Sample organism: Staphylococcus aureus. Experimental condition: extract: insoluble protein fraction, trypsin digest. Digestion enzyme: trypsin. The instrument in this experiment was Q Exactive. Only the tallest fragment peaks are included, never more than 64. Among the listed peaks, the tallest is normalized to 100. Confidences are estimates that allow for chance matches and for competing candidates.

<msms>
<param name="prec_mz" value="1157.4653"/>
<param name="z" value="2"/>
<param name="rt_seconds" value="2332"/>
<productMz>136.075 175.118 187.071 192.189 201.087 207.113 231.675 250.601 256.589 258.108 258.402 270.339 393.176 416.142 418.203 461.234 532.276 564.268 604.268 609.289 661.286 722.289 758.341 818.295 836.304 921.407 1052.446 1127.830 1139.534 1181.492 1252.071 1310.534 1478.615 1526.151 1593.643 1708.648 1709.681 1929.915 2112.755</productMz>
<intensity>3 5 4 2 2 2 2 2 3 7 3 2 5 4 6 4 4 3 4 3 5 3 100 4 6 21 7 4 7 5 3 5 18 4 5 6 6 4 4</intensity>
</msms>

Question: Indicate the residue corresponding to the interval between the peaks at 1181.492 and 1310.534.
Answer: The peaks are 129.042 apart, matching glutamate (E) with residue mass 129.043.

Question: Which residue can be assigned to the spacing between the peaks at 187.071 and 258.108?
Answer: A residue mass of 71.037, that of alanine (A), matches the observed gap of 71.037.

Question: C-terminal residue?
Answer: The residue is arginine (R).

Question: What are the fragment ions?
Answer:
m/z 175.12: y1 +R
m/z 418.20: y3 +NE
m/z 604.27: y5 +GE
m/z 661.29: y6 +G
m/z 758.34: y7 +P
m/z 921.41: y8 +Y
m/z 1052.45: y9 +M
m/z 1181.49: y10 +E
m/z 1310.53: y11 +E
m/z 1478.62: y13 +PA
m/z 1593.64: y14 +D
m/z 187.07: b2 +GE
m/z 258.11: b3 +A
m/z 836.30: b8
m/z 818.30: b8-18
m/z 201.09: int(EA)
m/z 416.14: int(GQDD)
m/z 136.08: immonium Y

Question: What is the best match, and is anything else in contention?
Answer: GEAYGQDDPAEEMYPGGENER
Conf.: almost certain, 99%
Alternatives: none found

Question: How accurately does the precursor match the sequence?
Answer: The deviation from the calculated m/z of 1157.4637 is +1.4 ppm.